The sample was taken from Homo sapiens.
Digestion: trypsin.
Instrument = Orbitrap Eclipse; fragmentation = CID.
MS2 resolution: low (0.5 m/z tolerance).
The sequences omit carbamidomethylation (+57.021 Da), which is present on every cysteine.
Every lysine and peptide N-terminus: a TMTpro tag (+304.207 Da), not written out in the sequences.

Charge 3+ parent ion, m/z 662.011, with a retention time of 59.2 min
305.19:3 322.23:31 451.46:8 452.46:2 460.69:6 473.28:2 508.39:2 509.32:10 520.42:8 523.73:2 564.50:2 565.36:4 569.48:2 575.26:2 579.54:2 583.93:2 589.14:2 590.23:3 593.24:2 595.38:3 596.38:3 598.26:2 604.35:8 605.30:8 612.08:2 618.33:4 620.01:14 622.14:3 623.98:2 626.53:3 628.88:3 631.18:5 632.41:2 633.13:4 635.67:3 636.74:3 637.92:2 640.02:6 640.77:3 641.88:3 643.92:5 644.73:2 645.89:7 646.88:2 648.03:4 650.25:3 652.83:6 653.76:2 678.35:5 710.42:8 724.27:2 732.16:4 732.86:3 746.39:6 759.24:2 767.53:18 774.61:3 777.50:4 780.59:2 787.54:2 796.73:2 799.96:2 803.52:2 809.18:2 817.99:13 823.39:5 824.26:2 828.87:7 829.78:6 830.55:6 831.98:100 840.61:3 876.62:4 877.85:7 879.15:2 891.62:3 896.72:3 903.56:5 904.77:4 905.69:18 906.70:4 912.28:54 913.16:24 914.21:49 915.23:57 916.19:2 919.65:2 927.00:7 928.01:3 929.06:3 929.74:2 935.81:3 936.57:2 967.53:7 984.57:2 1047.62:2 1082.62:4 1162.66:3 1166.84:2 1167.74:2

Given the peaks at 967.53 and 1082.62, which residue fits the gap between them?
The gap comes to 115.09. The residue that fits is aspartate (D), residue mass 115.03.

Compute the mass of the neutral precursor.
1983.011 Da, i.e. (m/z − 1.00728) × 3.

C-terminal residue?
Arginine, R.

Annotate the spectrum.
  322.23 y2
  565.36 y4
  678.35 y5
  777.50 y6
  967.53 y7
  1082.62 y8
  620.01 y9²⁺
  732.86 y11²⁺
  520.42 b2
  746.39 b4
  509.32 b6²⁺
  604.35 b7²⁺
  710.42 b9²⁺
  767.53 b10²⁺
  831.98 b11²⁺
  905.69 b12²⁺
  305.19 y2-NH3

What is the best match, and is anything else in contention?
{"SQPERDW(+3.99)VLNEFR": "90%"}

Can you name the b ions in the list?
b2, b4, b6, b7, b9, b10, b11 and b12.

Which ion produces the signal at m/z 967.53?
Ion: y7. m/z: 967.53. Corresponds to the last 7 residues (WVLNEFR), charge 1+.

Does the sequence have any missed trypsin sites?
Cleavage was missed after R5, for a total of 1.

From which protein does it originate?
Probable ATP-dependent RNA helicase DDX17 (DDX17, Q92841), residues 453 to 465.